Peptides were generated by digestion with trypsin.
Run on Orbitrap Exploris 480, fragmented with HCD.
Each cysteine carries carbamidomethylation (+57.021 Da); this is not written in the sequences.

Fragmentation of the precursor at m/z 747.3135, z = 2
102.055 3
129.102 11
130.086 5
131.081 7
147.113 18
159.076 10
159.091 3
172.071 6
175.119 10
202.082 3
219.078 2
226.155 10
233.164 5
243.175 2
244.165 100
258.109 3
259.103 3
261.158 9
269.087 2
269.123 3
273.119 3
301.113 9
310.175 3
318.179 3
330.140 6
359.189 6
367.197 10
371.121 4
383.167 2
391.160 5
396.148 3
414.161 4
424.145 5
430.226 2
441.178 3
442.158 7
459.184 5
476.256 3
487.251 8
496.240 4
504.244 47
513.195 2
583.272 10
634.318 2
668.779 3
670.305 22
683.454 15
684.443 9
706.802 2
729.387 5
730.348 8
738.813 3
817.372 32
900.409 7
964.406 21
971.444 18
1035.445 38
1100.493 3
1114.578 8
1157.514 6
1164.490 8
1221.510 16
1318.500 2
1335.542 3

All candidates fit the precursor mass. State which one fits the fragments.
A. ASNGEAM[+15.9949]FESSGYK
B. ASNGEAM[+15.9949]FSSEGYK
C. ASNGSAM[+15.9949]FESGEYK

Final answer: B, ASNGEAM[+15.9949]FSSEGYK. Matched b and y ions stand at 14 for A, 16 for B and 10 for C.

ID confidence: 0.99
Annotated peaks:
  147.11 y1
  310.18 y2
  367.20 y3
  496.24 y4
  583.27 y5
  670.31 y6
  817.37 y7
  964.41 y8
  1035.45 y9
  1164.49 y10
  1221.51 y11
  1335.54 y12
  159.08 b2
  273.12 b3
  330.14 b4
  459.18 b5
  129.10 y1-H2O
  130.09 y1-NH3
  900.41 y8-CH4SO
  971.44 y9-CH4SO
  1100.49 y10-CH4SO
  1157.51 y11-CH4SO
  442.16 b5-NH3
  513.20 b6-NH3
  131.08 a2
  258.11 int(GEA)
  259.10 int(SNG)
  301.11 int(NGE)
  102.06 immonium E